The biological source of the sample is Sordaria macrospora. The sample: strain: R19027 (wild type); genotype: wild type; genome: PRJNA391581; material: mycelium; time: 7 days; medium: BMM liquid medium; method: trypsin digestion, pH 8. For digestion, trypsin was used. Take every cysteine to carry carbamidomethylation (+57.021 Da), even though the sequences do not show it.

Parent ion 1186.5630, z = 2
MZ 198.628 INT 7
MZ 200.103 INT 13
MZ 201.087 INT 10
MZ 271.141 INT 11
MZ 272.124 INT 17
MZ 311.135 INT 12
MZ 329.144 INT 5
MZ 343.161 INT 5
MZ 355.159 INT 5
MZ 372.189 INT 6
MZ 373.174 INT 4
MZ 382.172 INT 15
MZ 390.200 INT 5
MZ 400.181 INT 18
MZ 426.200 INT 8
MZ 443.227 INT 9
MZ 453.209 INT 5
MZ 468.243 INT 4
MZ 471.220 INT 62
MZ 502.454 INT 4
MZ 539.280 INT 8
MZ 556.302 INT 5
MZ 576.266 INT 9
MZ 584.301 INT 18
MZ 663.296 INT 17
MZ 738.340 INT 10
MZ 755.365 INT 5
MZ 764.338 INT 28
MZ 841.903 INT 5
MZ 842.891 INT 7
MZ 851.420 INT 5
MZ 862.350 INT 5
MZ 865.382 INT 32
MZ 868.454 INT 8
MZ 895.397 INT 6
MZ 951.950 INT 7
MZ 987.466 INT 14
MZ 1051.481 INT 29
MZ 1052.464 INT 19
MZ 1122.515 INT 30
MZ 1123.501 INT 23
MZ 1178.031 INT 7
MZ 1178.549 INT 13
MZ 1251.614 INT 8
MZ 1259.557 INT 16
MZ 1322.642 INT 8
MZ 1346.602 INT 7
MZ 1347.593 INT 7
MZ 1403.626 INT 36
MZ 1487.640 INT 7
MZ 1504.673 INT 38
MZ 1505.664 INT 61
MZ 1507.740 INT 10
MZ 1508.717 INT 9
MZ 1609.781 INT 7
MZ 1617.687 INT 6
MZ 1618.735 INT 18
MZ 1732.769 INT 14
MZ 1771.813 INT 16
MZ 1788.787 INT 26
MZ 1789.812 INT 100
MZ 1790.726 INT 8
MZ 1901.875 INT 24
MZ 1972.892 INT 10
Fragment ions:
471.220  b6
1505.664  y14 isotope
1504.673  y14
1403.626  y13
865.382  y8
1122.515  y10
1051.481  y9
764.338  y7
1788.787  y17
1901.875  y18
584.301  b7
400.181  b5
663.296  y6
272.124  internal AAE
1771.813  y17-NH3
1259.557  y11
382.172  b5-H2O
200.103  b3
311.135  b4-H2O
738.340  b9-NH3
1507.740  b16
201.087  internal AE
576.266  y5
443.227  a6
868.454  b10
1178.031  p-NH3^2
1487.640  y14-NH3
1346.602  y12
372.189  y3-H2O
851.420  b10-NH3
343.161  internal AAEA
329.144  b4
453.209  b6-H2O
390.200  y3
755.365  b9
373.174  y3-NH3
Best hit: GAAEAAIGNITGSHAWTTSGEQDK
Chance of being right: 99%
Molecular formula: C99H154N30O38; Theoretical neutral mass: 2371.1040 Da; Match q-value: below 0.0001; Source protein: Uncharacterized protein (SMACR_03041, A0A8S8ZVW5); Protein positions: 34-57; Neutral mass: 2371.111 Da